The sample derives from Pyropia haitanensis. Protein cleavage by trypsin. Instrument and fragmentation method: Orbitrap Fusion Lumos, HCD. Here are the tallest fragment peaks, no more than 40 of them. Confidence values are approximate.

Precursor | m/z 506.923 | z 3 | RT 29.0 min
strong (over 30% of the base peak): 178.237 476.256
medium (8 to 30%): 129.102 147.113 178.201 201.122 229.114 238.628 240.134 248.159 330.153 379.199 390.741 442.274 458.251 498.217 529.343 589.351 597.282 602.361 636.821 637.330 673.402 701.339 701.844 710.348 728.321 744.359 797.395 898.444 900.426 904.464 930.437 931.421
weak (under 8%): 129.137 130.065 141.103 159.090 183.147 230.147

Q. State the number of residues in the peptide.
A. Length: 12 residues.

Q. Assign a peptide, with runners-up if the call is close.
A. VEEEKEWIPMTK
Chance of being right: 0.99

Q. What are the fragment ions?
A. 129.102: y1-18; 147.113: y1; 159.090: immonium W; 201.122: a2; 229.114: b2; 230.147: y2-18; 238.628: y4^2; 248.159: y2; 379.199: y3; 458.251: y4-18; 476.256: y4; 597.282: b5-18; 636.821: y10-18^2; 701.339: y11-18^2; 701.844: y11-17^2; 710.348: y11^2; 904.464: y7; 930.437: b7

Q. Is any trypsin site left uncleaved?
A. 1, C-terminal to K5.